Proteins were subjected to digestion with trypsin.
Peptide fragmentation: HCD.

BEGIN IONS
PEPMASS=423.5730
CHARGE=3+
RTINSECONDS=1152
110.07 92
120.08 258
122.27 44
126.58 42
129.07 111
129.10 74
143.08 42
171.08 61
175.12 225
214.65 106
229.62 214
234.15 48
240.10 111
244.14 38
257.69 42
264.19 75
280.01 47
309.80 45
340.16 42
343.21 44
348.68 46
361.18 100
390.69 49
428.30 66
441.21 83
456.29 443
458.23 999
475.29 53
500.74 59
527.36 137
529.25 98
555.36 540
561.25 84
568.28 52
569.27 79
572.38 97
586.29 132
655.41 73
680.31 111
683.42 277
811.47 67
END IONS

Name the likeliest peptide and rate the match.
SRVIVQQPGER, 99%

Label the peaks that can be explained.
175.12 y1
229.62 y4²⁺
244.14 b2
343.21 b3
348.68 y6-H2O²⁺
361.18 y3
428.30 a4
441.21 y4-NH3
456.29 b4
458.23 y4
527.36 a5
555.36 b5
568.28 y5-H2O
569.27 y5-NH3
586.29 y5
683.42 b6
811.47 b7

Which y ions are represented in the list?
y1, y3, y4 and y5.

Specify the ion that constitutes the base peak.
m/z 458.23, ion y4, the last 4 residues (PGER), charge 1+.

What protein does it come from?
Unconventional myosin-Id (MYO1D, O94832, Homo sapiens), residues 189 to 199 (other genes whose proteins hold it: 1).

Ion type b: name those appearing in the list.
b2, b3, b4, b5, b6 and b7.